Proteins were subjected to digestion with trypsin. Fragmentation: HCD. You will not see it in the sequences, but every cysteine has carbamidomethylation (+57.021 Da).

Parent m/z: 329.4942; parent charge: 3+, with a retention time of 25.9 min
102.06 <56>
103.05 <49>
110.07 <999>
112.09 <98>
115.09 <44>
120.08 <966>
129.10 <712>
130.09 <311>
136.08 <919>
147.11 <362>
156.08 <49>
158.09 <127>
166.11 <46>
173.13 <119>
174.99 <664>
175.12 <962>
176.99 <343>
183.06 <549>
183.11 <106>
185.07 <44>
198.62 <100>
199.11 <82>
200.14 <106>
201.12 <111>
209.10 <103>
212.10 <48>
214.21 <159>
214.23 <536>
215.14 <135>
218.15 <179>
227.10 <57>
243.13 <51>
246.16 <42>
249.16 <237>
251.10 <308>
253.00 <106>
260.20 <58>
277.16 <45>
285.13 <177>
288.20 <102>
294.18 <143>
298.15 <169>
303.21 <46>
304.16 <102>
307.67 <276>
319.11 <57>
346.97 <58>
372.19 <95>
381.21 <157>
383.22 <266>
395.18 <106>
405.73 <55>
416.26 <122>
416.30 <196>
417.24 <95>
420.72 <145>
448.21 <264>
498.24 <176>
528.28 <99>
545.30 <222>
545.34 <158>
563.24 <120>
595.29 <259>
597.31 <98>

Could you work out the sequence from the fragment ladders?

From precursor m/z 329.4942 and charge 3+, the neutral mass comes to 985.461 Da.

y series, reading in from the C-terminus, initial value water plus a proton (19.018):
y1 175.12: +156.10 = R
y2 246.16: +71.04 = A
y3 383.22: +137.06 = H
y4 498.24: +115.02 = D
y5 595.29: +97.05 = P
Taking the last y ion from MH+ leaves 391.18 = unidentified residues

Sequence with mass gaps: <gap 391.18>PDHAR.

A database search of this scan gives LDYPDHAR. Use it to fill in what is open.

LDY accounts for the 391.18 gap (calc. 391.174).
Peptide mass: 985.462 Da (calculated).

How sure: confident, 99%
Marked peaks: 110.07 [immonium H] | 112.09 [immonium R-NH3] | 136.08 [immonium Y] | 158.09 [y1-NH3] | 175.12 [y1] | 201.12 [a2] | 246.16 [y2] | 298.15 [y5++] | 383.22 [y3] | 498.24 [y4] | 595.29 [y5]